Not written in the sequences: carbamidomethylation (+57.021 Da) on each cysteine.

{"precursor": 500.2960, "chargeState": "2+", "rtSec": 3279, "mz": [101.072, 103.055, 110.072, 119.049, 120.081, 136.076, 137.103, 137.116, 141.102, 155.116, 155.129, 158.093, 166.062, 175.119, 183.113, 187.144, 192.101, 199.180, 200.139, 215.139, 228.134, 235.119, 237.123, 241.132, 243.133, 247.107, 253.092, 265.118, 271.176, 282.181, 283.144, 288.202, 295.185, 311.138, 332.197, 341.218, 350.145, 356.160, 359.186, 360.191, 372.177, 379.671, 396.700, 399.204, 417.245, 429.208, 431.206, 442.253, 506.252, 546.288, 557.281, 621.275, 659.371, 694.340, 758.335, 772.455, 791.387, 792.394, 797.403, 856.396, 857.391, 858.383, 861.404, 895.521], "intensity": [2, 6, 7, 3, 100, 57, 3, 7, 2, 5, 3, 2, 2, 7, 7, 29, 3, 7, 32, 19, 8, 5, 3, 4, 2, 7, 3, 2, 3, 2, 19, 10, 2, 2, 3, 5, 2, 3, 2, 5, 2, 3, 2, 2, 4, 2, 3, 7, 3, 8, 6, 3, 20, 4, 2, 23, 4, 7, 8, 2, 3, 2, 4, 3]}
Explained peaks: 175.119 -> y1+, 288.202 -> y2+, 417.245 -> y3+, 546.288 -> y4+, 659.371 -> y5+, 772.455 -> y6+, 228.134 -> b2+, 341.218 -> b3+, 158.093 -> y1-NH3+, 271.176 -> y2-NH3+, 200.139 -> a2+, 372.177 -> internal-LEE
Assignment: NLLLEEIR [99%]
Mods: none
Calculated mass: 998.5760 Da
Mass error: +1.4 ppm
Bond coverage: 6 of 7
From protein: ATPase family AAA domain-containing protein 5 (ATAD5, Q96QE3)
Protein positions: 945-952
Precursor neutral mass: 998.577 Da

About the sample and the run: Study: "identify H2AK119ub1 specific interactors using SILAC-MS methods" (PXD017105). In terms of species, the sample is from Homo sapiens. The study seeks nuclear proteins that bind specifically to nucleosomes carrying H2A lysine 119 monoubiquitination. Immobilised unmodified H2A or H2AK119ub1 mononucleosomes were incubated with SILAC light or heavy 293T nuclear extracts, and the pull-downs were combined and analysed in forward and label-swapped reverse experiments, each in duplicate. Conditions of this sample: strain: HEK293T; material: nuclear extract pull-down; extract: mononucleosome pull-down, in-gel digest; bait: H2AK119ub1 mononucleosome and unmodified H2A mononucleosome mixed. Digestion protease: trypsin. The spectra come from Q Exactive, and fragmentation was by HCD.